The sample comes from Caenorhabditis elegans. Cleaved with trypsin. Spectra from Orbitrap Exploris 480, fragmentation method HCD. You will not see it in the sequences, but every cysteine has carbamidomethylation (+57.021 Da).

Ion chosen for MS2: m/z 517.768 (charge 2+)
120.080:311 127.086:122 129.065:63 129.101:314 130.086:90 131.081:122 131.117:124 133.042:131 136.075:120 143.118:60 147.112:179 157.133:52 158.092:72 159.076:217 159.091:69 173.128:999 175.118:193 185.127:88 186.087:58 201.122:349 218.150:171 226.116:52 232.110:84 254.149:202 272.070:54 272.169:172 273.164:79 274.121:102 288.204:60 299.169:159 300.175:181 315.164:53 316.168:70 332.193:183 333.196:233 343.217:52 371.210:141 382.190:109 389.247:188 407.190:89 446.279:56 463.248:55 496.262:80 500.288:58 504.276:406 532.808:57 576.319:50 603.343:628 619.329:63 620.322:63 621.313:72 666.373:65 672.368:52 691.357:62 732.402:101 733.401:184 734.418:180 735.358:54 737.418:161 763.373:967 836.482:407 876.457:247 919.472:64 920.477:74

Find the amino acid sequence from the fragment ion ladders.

The 2+ precursor at m/z 517.768 corresponds to a neutral mass of 1033.521 Da.

y series, C-terminal end first, starting from the mass of water plus a proton (19.018):
y1 175.118: +156.100 = R
y2 288.204: +113.086 = L/I
y3 389.247: +101.043 = T
y4 504.276: +115.029 = D
y5 603.343: +99.067 = V
y6 763.373: +160.030 = C(+57.02)
y7 876.457: +113.084 = L/I
What remains between the final y ion and the whole peptide (MH+)? 158.07 = a mass that would fit A + S, or G + T

What the steps support is {158.07}LCVDTLR; they leave the rest open. L is written for L/I.

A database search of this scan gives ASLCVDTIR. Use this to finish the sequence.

158.07 = AS (calculated 158.069)
Whole peptide: calculated 1033.523 Da, measured 1033.521.

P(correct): 0.99
Fragment matches:
ion	m/z
y6	763.373
y5	603.343
y4	504.276
y7	876.457
b2	159.076
b3-H2O	254.149
y1	175.118
y3	389.247
imm C(cam)	133.042
a2	131.081
y6++	382.190
y1-NH3	158.092
y2	288.204